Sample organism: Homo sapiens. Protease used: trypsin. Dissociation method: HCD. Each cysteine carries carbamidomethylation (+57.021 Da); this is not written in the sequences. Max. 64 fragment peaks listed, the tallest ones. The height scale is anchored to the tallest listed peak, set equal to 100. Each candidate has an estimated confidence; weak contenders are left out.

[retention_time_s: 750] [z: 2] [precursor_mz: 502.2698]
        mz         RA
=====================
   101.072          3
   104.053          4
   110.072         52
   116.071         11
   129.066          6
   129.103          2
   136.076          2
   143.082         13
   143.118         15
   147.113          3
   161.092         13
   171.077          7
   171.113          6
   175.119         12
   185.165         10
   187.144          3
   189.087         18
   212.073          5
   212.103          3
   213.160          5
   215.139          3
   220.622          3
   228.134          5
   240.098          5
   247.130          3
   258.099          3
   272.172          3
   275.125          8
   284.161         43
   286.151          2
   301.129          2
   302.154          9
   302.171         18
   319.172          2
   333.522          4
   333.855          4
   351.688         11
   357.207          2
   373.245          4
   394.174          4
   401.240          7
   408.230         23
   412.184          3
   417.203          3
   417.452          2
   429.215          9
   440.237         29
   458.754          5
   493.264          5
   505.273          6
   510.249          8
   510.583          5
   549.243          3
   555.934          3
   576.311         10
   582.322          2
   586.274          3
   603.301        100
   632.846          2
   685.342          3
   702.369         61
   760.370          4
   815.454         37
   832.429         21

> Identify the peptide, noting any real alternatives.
{"STLVYHQR": "high", "TSLVYHQR": "very low"}

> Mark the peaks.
[(175.119, "y1 +R"), (440.237, "y3 +HQ"), (603.301, "y4 +Y"), (302.154, "y4^2+"), (702.369, "y5 +V"), (351.688, "y5^2+"), (815.454, "y6 +L"), (408.230, "y6^2+"), (458.754, "y7^2+ +T"), (189.087, "b2 +ST"), (302.171, "b3 +L"), (401.240, "b4 +V"), (286.151, "y2-NH3"), (586.274, "y4-NH3"), (685.342, "y5-NH3"), (171.077, "b2-H2O"), (284.161, "b3-H2O"), (161.092, "a2"), (373.245, "a4"), (493.264, "precursor-H2O^2+"), (185.165, "internal LV-CO"), (187.144, "internal TL-CO"), (213.160, "internal LV"), (215.139, "internal TL"), (301.129, "internal YH"), (101.072, "imm Q"), (110.072, "imm H"), (136.076, "imm Y")]

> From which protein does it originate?
Zinc finger protein 337 (ZNF337, Q9Y3M9), residues 417 to 424.

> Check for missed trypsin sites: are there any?
None were missed.

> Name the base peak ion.
The signal at m/z 603.301 is annotated y4: the last 4 residues (YHQR), charge 1+.

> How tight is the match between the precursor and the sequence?
Against the calculated m/z of 502.2696, the error is +0.4 ppm.